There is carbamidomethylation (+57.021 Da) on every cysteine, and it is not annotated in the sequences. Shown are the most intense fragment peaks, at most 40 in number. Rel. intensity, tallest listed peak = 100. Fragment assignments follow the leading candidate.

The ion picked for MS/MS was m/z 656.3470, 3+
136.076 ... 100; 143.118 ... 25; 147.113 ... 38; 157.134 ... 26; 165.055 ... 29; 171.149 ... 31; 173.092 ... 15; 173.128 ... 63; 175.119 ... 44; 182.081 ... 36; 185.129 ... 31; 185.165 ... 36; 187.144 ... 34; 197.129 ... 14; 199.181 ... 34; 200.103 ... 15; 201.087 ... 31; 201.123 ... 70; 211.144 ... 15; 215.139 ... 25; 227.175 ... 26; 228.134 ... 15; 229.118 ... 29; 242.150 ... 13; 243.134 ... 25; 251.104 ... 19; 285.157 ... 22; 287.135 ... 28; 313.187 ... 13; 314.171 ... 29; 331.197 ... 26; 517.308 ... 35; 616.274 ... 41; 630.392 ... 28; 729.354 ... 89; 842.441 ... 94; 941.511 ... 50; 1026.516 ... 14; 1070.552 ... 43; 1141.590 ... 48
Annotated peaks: 182.081 (y1), 616.274 (y4), 729.354 (y5), 842.441 (y6), 941.511 (y7), 1070.552 (y8), 1141.590 (y9), 200.103 (b3), 1026.516 (b11), 285.157 (int. NAV), 287.135 (int. ATN), 313.187 (int. QIA), 314.171 (int. IAE), 136.076 (Y immonium)
Peptide candidates:
  GAATNAVQIAEVLIRDYY, probability 90%
Mods: none
Precursor mass error: +1.6 ppm
Intensity explained: 44%
Backbone bonds with an ion: 8 of 17
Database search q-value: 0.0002
Organism: Aliivibrio salmonicida
Observed mass: 1966.019 Da
Stretches of unproven order: G1-A3, T4-I9, R15-Y17

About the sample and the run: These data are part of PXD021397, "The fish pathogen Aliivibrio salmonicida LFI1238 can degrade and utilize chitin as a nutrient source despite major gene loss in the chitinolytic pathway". Species of origin: Aliivibrio salmonicida LFI1238. Experimental condition: strain: LFI1238; medium: minimal medium with 1% beta-chitin as sole carbon source; time: mid-exponential phase. The protease used was trypsin. The peptide ions were fragmented by HCD; the mass spectrometer was Q Exactive.